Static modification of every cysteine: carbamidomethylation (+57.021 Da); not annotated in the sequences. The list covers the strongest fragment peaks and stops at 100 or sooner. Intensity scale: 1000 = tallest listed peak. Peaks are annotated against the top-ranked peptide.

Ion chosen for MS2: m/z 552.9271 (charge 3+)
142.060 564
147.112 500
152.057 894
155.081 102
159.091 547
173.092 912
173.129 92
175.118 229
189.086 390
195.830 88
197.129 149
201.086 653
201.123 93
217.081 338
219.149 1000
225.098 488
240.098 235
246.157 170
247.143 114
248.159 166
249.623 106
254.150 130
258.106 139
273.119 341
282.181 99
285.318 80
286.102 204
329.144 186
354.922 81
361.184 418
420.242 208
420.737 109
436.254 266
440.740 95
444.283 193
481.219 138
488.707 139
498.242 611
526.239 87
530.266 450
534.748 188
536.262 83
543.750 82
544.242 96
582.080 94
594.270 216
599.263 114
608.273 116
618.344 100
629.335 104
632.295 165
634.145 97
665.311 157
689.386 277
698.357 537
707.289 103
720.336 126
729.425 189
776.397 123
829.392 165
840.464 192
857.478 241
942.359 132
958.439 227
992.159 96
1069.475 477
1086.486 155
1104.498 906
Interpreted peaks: {"175.118": "y1", "361.184": "y3", "498.242": "y4", "249.623": "y4(2+)", "698.357": "y6", "829.392": "y7", "958.439": "y8", "1086.486": "y9", "543.750": "y9(2+)", "608.273": "y10(2+)", "201.086": "b2", "329.144": "b3", "273.119": "y2-NH3", "481.219": "y4-NH3", "1069.475": "y9-NH3", "534.748": "y9-H2O(2+)", "599.263": "y10-H2O(2+)", "720.336": "y12-NH3(2+)", "173.092": "a2"}
What it could be:
1. AEQLEQEMTVHADR - 0.99
Molecular formula: C67H109N21O26S
Mass error: +1.3 ppm
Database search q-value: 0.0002
Source protein: Mannose-1-phosphate guanylyltransferase catalytic subunit beta (tag-335, A3QMC8)
Residues: 57-70
Taxon: Caenorhabditis elegans

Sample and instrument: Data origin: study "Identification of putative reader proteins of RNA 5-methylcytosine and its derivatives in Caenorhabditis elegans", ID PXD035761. The biological source of the sample is Caenorhabditis elegans. Conditions of this sample: material: whole worm lysate, RNA bait pulldown; time: gravid adult; medium: NGM plates with E. coli HB101. Proteolysis was carried out with trypsin. Acquisition was done on Q Exactive. Fragment peaks have been charge-reduced to 1+ wherever their charge could be determined.